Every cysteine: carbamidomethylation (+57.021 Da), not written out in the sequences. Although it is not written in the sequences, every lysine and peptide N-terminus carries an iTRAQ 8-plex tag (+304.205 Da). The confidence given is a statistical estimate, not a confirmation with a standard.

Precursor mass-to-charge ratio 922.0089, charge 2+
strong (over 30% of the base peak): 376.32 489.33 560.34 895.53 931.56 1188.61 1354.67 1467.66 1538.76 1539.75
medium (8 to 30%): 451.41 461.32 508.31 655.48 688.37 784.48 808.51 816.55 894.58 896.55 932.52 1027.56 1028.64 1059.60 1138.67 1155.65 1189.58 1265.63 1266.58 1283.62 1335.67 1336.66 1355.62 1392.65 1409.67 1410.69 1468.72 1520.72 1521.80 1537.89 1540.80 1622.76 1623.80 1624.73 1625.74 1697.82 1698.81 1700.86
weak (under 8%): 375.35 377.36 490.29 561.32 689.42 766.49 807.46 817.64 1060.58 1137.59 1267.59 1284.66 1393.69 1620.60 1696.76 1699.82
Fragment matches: 451.41 -> y1 | 508.31 -> y2 | 655.48 -> y3 | 784.48 -> y4 | 1027.56 -> y6 | 1155.65 -> y7 | 1283.62 -> y8 | 1354.67 -> y9 | 1467.66 -> y10 | 376.32 -> b1 | 489.33 -> b2 | 560.34 -> b3 | 688.37 -> b4 | 816.55 -> b5 | 931.56 -> b6 | 1059.60 -> b7 | 1188.61 -> b8 | 1335.67 -> b9 | 1392.65 -> b10 | 766.49 -> y4-H2O | 894.58 -> y5-H2O | 1137.59 -> y7-H2O | 1265.63 -> y8-H2O | 1266.58 -> y8-NH3 | 461.32 -> a2 | 377.36 -> b1 M+1 | 561.32 -> b3 M+1 | 689.42 -> b4 M+1 | 817.64 -> b5 M+1 | 932.52 -> b6 M+1 | 1028.64 -> y6 M+1 | 1060.58 -> b7 M+1 | 1189.58 -> b8 M+1 | 1267.59 -> y8-NH3 M+1 | 1284.66 -> y8 M+1 | 1355.62 -> y9 M+1 | 1393.69 -> b10 M+1 | 1468.72 -> y10 M+1
Candidate: AIAQQDQEFGK
Confidence: 99%
Lower-ranked matches: none close
Chemical formula: C67[13C]14H131N21[15N]2O25
Theoretical neutral mass: 1842.0097 Da
Precursor mass error: -3.5 ppm
Share of listed intensity explained: 61%
Backbone bonds with an ion: 10 of 10
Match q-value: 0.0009
From protein: Tankyrase 1 binding protein 1 (Tnks1bp1, D3ZF26)
Residues: 932-942
Residues the ladder does not order: none

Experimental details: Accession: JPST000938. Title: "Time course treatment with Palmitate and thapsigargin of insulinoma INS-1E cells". Organism(s): Rattus rattus. Conditions of this sample: material: INS-1E insulinoma cells; strain: INS-1E. The peptides result from digestion with trypsin. Fragmentation by CID; spectra measured on LTQ Orbitrap Velos. Expect fragment mass errors of up to 0.5 m/z.